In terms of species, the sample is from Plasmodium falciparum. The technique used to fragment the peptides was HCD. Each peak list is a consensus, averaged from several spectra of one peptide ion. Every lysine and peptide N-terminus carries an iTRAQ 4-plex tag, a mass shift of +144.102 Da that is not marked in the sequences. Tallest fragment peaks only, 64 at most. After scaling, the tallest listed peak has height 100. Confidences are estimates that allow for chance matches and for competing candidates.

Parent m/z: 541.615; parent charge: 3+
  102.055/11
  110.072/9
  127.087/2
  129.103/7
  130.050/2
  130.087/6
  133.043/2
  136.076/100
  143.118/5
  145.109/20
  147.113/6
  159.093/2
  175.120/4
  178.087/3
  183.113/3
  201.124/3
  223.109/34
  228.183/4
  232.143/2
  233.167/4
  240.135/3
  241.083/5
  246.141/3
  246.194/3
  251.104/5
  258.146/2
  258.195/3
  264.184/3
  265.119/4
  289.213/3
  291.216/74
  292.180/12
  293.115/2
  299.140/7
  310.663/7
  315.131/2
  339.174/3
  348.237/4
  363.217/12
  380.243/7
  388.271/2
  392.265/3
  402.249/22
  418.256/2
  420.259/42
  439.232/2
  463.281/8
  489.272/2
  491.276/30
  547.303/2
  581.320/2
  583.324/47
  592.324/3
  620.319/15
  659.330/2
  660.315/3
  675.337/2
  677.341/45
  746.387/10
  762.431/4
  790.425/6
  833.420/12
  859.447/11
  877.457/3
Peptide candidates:
1) FAQEGISYYEK (0.99)
Matched intensity: 82%
Backbone bonds with an ion: 10 of 10
Protein's organism: Plasmodium falciparum
Order not fixed by the main ion series: none
Fragment ions: 102.06 -> immonium E, 136.08 -> immonium Y, 145.11 -> whole tag, 183.11 -> int IS-H2O, 201.12 -> int IS, 223.11 -> int SY-CO, 240.14 -> int GIS-H2O, 251.10 -> int SY, 258.15 -> int GIS, 264.18 -> a1, 265.12 -> int YE-CO, 291.22 -> y1, 292.18 -> b1, 293.12 -> int YE, 315.13 -> int QEG, 363.22 -> b2, 402.25 -> y2-H2O, 420.26 -> y2, 463.28 -> a3, 491.28 -> b3, 583.32 -> y3, 592.32 -> a4, 620.32 -> b4, 659.33 -> b5-H2O, 660.32 -> b5-NH3, 677.34 -> b5, 746.39 -> y4, 762.43 -> a6, 790.43 -> b6, 833.42 -> y5, 859.45 -> b7-H2O, 877.46 -> b7